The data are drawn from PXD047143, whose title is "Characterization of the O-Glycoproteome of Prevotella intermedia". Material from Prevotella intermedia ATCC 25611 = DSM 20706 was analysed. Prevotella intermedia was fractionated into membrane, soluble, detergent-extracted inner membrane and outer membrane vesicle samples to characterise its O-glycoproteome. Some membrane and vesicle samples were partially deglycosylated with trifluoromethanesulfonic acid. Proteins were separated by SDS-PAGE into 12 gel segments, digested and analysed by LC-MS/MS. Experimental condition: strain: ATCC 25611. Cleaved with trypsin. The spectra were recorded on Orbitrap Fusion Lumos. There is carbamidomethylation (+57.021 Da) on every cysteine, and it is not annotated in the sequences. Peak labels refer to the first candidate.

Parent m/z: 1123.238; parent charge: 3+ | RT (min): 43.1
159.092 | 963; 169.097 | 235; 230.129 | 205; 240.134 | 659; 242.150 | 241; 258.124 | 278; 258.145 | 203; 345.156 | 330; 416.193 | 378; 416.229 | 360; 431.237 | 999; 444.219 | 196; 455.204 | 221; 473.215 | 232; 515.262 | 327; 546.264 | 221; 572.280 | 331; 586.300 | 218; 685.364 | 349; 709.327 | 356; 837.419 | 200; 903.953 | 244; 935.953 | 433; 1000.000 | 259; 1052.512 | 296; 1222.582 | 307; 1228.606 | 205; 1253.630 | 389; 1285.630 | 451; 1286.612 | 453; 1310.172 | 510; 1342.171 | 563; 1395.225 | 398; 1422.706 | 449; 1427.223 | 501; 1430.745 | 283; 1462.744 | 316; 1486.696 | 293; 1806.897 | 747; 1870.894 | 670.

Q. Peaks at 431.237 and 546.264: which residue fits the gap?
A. Observed difference: 115.027. Matching residue: aspartate (D). Residue mass: 115.027.

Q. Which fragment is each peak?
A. 431.237 y4, 546.264 y5, 709.327 y6, 837.419 y7, 1052.512 y9, 1486.696 y13, 1870.894 y17, 935.953 y17++, 1000.000 y18++, 1228.606 y22++, 1285.630 y23++, 1342.171 y24++, 1427.223 y26++, 1462.744 y27++, 258.145 b3, 515.262 b5, 572.280 b6, 685.364 b7, 1222.582 y11-CH4SO, 1422.706 y13-CH4SO, 1806.897 y17-CH4SO, 903.953 y17-CH4SO++, 1253.630 y23-CH4SO++, 1310.172 y24-CH4SO++, 1395.225 y26-CH4SO++, 1430.745 y27-CH4SO++, 169.097 b2-H2O, 240.134 b3-H2O, 230.129 int. AW-CO, 242.150 int. LQ, 258.124 int. AW, 345.156 int. SAW, 416.193 int. SAWA, 159.092 immonium W

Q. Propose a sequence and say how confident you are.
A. {"VSAWAGIINSELQKPTSVSLSM[+15.9949]TNKYDAANR": 0.99}

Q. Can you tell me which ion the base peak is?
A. mz=431.237; ion=y4; description=the last 4 residues (AANR), charge 1+

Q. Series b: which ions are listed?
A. b3, b5, b6 and b7.